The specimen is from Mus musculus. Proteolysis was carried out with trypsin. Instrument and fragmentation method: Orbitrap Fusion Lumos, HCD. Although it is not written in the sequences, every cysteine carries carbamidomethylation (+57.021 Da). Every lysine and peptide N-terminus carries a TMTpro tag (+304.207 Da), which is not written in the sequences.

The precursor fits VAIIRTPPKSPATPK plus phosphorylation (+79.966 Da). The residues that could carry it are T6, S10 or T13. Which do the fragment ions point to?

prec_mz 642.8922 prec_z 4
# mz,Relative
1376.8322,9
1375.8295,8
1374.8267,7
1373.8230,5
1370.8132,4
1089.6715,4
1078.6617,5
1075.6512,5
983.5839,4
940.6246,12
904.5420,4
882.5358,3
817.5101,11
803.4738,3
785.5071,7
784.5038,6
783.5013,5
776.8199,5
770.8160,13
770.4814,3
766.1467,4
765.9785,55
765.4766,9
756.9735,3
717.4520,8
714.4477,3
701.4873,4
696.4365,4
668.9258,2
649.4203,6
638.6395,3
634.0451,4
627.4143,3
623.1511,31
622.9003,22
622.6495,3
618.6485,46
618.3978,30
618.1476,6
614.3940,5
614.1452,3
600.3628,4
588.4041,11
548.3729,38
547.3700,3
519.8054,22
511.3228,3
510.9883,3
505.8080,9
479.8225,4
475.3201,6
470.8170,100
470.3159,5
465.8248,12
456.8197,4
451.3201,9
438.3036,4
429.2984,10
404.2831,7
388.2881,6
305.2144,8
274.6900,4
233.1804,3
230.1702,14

The modification is assigned to T6: VAIIRT[Phospho]PPKSPATPK. Take b_6^2+ at 519.8054, y_8^2+ at 717.4520 and y_9^2+ at 765.9785: this evidence fits T6 and not S10. Supporting ion data: b_6^2+ at 519.8054, y_9^2+ at 765.9785 and y_5 at 817.5101. Fit: T6, not T13.

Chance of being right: 0.99
Matched peaks: 451.3201: y_1; 548.3729: y_2; 274.6900: y_2^2+; 649.4203: y_3; 817.5101: y_5; 904.5420: y_6; 668.9258: y_7^2+; 717.4520: y_8^2+; 765.9785: y_9^2+; 510.9883: y_9^3+; 404.2831: b_1; 475.3201: b_2; 588.4041: b_3; 701.4873: b_4; 429.2984: b_5^2+; 519.8054: b_6^2+; 756.9735: y_9-H2O^2+; 940.6246: b_6-H3PO4; 470.8170: b_6-H3PO4^2+; 618.3978: p-H3PO4^4+; 638.6395: p-NH3^4+; 627.4143: internal-PPK; 714.4477: internal-PPKS; 882.5358: internal-PPKSPA; 305.2144: whole tag; 511.3228: y_9^3+ isotope; 618.6485: p-H3PO4^4+ isotope